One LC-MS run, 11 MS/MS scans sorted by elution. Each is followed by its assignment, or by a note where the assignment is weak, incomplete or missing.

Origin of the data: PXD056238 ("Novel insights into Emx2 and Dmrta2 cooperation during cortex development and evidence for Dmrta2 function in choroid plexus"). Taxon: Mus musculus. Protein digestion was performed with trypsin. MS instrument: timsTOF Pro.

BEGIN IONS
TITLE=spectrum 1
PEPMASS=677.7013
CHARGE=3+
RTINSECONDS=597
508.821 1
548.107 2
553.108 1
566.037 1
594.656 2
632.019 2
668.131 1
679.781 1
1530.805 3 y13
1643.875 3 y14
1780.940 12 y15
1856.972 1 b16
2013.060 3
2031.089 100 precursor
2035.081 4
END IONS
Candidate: HIHITQATETTTTRHKR, high

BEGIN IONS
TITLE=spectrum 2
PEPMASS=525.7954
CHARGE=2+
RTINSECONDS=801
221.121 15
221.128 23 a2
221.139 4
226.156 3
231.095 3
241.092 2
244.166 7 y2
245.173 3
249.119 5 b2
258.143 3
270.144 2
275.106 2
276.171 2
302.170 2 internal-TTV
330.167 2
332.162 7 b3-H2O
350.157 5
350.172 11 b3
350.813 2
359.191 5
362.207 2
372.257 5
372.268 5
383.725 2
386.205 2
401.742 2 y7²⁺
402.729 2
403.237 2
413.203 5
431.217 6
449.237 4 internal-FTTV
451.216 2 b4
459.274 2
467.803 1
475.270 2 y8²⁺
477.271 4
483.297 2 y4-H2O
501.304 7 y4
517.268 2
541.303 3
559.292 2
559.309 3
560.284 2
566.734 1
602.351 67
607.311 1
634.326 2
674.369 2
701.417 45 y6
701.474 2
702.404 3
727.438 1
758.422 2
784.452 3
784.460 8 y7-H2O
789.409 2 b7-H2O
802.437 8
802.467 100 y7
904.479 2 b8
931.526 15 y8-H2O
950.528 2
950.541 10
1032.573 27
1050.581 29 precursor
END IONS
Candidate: TFTTVRTPK, high

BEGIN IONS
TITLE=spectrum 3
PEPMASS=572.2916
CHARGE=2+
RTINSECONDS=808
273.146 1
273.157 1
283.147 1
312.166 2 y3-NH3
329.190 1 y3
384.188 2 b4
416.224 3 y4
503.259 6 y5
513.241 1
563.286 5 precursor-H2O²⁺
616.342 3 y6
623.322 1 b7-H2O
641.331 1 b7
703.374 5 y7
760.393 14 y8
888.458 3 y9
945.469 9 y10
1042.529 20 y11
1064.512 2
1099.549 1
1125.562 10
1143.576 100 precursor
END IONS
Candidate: TPGQGSISSPGR, very high

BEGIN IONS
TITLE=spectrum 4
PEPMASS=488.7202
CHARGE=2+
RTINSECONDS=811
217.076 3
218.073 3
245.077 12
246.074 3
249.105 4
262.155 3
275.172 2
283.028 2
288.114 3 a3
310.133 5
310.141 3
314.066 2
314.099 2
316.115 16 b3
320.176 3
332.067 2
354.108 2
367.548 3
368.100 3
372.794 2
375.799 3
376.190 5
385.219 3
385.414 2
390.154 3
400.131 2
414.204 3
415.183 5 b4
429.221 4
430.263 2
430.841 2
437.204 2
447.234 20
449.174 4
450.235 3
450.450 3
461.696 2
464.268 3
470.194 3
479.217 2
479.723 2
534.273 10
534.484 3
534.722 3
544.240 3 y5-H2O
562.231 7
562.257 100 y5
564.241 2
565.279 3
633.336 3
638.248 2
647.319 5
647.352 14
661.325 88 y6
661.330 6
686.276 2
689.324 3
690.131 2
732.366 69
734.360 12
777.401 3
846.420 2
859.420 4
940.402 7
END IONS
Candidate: EADVEPMVS, low

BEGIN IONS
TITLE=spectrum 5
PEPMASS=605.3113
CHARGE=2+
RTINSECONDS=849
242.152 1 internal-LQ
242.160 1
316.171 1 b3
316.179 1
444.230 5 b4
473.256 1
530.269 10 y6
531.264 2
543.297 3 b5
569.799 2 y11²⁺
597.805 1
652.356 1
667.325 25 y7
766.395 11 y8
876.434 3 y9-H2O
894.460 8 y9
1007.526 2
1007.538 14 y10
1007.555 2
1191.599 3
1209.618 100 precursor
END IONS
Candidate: AMLQVHGGSGPR, very high

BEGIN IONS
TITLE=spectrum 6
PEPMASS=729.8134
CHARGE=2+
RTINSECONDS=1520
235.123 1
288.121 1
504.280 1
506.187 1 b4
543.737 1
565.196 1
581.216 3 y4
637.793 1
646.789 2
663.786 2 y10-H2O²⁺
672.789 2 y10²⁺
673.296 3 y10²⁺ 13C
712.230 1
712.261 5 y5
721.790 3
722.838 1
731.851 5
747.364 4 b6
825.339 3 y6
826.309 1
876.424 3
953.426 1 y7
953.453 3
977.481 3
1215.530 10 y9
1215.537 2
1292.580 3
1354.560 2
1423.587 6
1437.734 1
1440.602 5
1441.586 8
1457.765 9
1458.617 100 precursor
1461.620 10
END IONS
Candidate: NEFDKLMC[+57.0215]NC[+57.0215]K, high

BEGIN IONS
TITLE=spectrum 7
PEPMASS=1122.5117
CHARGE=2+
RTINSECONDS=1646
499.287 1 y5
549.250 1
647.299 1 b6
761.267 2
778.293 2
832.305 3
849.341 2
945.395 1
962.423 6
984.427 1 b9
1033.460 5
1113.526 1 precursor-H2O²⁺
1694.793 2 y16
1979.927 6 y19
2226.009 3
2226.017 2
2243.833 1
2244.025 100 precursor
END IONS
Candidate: YTPTSPSYSPSSPEYTPASPK, high

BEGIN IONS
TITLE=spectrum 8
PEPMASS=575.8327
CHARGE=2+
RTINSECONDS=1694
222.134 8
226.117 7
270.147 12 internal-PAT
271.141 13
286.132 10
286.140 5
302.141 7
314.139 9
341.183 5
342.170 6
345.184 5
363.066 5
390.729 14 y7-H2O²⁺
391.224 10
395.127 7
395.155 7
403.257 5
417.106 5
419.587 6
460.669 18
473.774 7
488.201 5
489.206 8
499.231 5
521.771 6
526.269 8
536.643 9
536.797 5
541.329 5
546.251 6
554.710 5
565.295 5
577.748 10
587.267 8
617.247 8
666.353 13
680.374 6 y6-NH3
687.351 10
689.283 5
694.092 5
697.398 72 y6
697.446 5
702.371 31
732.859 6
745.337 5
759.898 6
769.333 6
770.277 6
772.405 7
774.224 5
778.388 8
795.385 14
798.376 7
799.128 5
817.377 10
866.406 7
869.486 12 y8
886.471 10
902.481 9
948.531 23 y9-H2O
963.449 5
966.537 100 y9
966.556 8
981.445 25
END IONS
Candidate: ALPATPQLPSR, high

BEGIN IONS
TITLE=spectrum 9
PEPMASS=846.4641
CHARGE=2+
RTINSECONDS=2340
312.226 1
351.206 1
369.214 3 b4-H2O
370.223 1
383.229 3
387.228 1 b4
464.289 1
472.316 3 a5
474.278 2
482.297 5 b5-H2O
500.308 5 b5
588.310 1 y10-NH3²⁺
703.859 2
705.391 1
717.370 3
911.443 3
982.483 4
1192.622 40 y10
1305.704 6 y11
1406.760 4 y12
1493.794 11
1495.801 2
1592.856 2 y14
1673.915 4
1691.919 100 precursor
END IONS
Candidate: VSVTIRPGM[+15.9949]TLLM[+15.9949]NK, low or VSVTIPRGM[+15.9949]TLLM[+15.9949]NK, very low
These differ by one swap of neighbours.

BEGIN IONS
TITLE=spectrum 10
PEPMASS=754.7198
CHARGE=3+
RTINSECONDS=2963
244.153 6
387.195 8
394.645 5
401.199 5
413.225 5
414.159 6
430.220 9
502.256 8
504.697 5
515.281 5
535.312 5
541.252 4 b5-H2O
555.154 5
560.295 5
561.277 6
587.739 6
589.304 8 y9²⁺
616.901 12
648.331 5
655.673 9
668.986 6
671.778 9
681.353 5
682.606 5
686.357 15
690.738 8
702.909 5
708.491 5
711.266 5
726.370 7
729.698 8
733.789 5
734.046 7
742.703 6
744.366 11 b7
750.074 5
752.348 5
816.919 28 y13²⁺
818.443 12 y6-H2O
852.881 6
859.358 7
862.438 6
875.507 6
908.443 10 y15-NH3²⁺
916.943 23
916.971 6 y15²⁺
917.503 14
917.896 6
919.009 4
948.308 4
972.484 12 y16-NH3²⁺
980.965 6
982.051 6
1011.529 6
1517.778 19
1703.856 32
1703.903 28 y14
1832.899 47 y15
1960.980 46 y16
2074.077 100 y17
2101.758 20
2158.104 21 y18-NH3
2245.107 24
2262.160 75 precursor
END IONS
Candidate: STLQEANDILNNLKDFDRR, high

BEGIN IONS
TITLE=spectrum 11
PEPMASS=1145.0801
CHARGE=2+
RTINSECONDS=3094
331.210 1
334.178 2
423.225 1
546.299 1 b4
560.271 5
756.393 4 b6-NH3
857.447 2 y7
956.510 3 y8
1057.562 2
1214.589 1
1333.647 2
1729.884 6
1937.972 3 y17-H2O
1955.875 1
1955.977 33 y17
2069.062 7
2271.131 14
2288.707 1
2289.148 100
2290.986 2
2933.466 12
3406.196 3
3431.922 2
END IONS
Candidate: FWLVINEEGNMVTARQEPR, low